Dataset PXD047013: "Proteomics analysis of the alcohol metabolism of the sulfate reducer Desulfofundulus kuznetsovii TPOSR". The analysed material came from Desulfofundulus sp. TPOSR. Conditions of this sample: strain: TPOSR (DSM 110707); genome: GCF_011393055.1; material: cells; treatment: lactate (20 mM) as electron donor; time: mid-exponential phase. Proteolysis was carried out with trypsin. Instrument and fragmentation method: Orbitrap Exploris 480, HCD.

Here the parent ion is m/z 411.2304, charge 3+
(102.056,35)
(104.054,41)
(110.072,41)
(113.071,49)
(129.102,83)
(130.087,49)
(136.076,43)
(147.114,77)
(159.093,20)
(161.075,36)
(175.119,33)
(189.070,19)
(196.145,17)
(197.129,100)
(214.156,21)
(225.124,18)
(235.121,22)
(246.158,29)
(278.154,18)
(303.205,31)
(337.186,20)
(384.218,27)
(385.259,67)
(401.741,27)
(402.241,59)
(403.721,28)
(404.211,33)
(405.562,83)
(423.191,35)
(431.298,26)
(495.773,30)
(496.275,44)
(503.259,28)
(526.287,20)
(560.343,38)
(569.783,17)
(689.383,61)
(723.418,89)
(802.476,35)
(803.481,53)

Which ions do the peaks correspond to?
102.056 is Imm-E; 104.054 is Imm-M; 129.102 is y1-H2O; 130.087 is y1-NH3; 147.114 is y1; 214.156 is a2; 225.124 is b2-NH3; 303.205 is y3; 401.741 is y7(2+); 405.562 is p-NH3(3+); 431.298 is y4; 495.773 is y9(2+); 560.343 is y5; 689.383 is y6; 802.476 is y7

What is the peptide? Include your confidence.
QLGMLEEKGVK
Match probability: 99%